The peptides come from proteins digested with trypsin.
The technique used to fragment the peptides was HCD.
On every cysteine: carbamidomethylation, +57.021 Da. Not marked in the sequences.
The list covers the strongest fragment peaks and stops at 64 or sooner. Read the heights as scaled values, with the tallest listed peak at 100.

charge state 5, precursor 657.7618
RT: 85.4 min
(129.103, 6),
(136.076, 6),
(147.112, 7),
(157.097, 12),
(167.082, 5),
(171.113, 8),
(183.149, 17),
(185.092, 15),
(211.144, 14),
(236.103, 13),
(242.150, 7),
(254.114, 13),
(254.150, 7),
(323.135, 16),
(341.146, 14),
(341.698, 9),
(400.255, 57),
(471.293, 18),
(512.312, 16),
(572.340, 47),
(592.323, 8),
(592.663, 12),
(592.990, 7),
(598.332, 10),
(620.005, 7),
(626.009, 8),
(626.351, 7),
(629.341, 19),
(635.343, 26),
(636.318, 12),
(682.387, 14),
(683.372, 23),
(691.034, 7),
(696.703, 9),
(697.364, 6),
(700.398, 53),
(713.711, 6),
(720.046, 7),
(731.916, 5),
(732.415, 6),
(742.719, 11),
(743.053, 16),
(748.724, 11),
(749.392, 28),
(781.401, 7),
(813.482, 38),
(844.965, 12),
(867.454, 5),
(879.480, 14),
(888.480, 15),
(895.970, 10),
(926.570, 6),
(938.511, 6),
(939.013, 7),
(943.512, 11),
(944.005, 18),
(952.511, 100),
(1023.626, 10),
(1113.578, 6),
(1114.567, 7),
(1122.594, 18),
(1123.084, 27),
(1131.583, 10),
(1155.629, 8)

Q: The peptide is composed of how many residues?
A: Its length is 32 residues.

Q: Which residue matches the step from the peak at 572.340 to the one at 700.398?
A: The gap comes to 128.058. The residue that fits is glutamine (Q), residue mass 128.059.

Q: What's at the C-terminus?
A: Residue: lysine (K).

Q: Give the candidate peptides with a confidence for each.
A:
1) LGGEAAHLPHLRPLPESQPSSSPLLQTAPGVK (prob. 99%)

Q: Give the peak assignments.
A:
952.511 → b18(2+)
400.255 → y4
700.398 → y7
572.340 → y6
813.482 → y8
749.392 → b8
635.343 → b18(3+)
683.372 → y7-NH3
944.005 → b18-NH3(2+)
471.293 → y5
183.149 → internal LP-CO
512.312 → y10(2+)
185.092 → internal PS
888.480 → b17(2+)
879.480 → b17-H2O(2+)
682.387 → y7-H2O
211.144 → internal LP
157.097 → internal GV
844.965 → b16(2+)
943.512 → b18-H2O(2+)
1023.626 → y10
1131.583 → b22(2+)
696.703 → b20(3+)
341.698 → y7-H2O(2+)
171.113 → b2
147.112 → y1
254.150 → internal PGV
242.150 → internal LQ
732.415 → b14(2+) isotope
129.103 → y1-H2O
926.570 → y9
167.082 → internal PS-H2O
731.916 → b14(2+)

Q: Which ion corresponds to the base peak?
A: Peak m/z 952.511 -> b18(2+): the first 18 residues (LGGEAAHLPHLRPLPESQ), charge 2+.